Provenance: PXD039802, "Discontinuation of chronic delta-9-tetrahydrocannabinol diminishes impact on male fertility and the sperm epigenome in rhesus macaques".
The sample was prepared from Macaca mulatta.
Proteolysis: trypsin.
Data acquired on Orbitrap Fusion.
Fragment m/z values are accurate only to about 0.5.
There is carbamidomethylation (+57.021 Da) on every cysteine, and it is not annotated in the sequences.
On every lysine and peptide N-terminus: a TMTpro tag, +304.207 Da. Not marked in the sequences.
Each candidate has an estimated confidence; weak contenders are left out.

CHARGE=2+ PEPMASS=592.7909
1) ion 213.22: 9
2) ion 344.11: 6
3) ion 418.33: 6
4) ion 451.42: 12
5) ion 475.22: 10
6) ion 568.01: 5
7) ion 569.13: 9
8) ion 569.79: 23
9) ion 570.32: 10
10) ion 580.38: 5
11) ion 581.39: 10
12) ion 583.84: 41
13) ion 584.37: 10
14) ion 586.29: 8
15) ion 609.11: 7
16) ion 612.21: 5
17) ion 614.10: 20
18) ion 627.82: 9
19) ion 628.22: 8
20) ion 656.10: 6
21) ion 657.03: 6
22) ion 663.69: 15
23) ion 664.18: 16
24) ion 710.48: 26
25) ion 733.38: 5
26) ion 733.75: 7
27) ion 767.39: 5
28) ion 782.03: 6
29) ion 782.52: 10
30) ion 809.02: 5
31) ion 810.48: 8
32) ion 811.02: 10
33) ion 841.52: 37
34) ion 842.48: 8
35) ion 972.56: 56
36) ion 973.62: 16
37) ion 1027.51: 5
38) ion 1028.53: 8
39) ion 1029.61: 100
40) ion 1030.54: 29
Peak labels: 213.22 (y2 +GH); 344.11 (y3 +M); 475.22 (y4 +M); 767.39 (y6 +YE); 418.33 (b1 +I); 581.39 (b2 +Y); 710.48 (b3 +E); 841.52 (b4 +M); 972.56 (b5 +M); 1029.61 (b6 +G); 586.29 (y5-H2O); 583.84 (parent-H2O++); 842.48 (b4 iso1); 973.62 (b5 iso1); 1030.54 (b6 iso1)
Best candidate: IYEMMGH
Conf.: firm, 99%
Close rivals: none
Modifications: only the fixed ones
Error: -1.5 ppm
Cleavages seen: 6 of 6
Source protein: Hexosyltransferase (B3GALNT1, F6UCJ0)
Position in protein: 253-259
Species: Macaca mulatta
Specificity: one end was not made by the enzyme